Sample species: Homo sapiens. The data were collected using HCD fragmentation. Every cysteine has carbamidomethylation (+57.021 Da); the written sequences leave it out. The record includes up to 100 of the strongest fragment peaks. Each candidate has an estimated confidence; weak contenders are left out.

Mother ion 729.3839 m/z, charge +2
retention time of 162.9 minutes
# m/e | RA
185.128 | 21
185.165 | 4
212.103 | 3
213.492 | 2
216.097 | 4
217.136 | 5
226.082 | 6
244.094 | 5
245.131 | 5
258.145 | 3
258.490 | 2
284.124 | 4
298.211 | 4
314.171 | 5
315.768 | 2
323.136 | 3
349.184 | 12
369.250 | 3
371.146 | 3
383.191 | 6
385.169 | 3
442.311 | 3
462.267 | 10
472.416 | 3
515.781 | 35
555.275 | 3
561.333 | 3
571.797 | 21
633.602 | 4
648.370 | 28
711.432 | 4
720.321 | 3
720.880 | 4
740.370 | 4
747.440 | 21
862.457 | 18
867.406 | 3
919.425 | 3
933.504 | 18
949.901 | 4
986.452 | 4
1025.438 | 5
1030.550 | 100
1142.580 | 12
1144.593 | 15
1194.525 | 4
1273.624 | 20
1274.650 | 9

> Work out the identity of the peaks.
{"b2": 185.128, "int NP": 212.103, "int EN-CO": 216.097, "int EN-H2O": 226.082, "int EN": 244.094, "int PAD": 284.124, "b3": 314.171, "y3": 349.184, "int PADV": 383.191, "y4": 462.267, "y10²⁺": 515.781, "y5": 561.333, "y6": 648.370, "precursor-NH3²⁺": 720.880, "y7": 747.440, "y8": 862.457, "y9": 933.504, "y10": 1030.550, "y11": 1144.593, "y12": 1273.624}

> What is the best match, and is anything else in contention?
AIENPADVSVISSR
Assignment confidence: 0.99

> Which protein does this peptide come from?
Small ribosomal subunit protein uS2B (RPSA2, A0A8I5KQE6), residues 67 to 80; the same sequence is also encoded elsewhere (other genes: 1).

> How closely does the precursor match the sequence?
The calculated m/z is 729.3834, so the error is +0.7 ppm.

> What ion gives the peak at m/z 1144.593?
The peak at m/z 1144.593 is y11: the last 11 residues (NPADVSVISSR), charge 1+.